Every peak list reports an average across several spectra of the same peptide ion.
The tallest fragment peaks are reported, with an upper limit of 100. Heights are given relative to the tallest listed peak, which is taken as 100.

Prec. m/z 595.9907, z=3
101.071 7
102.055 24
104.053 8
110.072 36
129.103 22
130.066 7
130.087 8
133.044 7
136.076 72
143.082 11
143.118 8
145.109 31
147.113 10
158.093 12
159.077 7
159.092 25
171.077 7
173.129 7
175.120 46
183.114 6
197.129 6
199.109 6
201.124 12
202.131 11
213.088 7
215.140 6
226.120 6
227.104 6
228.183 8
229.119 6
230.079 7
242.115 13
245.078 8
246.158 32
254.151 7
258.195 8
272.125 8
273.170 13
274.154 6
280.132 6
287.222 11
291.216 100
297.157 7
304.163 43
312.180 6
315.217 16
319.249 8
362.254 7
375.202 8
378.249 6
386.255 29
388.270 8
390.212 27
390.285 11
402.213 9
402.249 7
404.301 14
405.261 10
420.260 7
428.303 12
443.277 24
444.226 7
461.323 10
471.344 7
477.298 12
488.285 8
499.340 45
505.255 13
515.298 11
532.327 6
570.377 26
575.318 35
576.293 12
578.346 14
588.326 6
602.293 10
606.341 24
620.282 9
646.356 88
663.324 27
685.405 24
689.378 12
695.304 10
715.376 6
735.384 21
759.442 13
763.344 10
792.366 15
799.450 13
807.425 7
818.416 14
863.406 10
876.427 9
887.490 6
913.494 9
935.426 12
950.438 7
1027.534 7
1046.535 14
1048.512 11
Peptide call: [+144.1021]-QLLADNNNIASIEAR (almost certain, 99%)
Elemental formula: C72[13C]3H128N23[15N]O26
Monoisotopic mass: 1784.9503 Da
Explained intensity: 32%
Bond coverage: 14 of 14
Stretches of unproven order: none
Marked peaks: y6 646.36 | y1 175.12 | b3 499.34 | y5 575.32 | y2 246.16 | tag ion 145.11 | b2 386.26 | b4 570.38 | b5 685.41 | imm(E) 102.06 | y7 759.44 | b1 273.17 | b6 799.45 | y1-NH3 158.09 | b7 913.49 | y3 375.20 | y4 488.29 | imm(Q) 101.07 | a3 471.34 | b8 1027.53

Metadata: Species sampled: Plasmodium falciparum. Fragmented by HCD.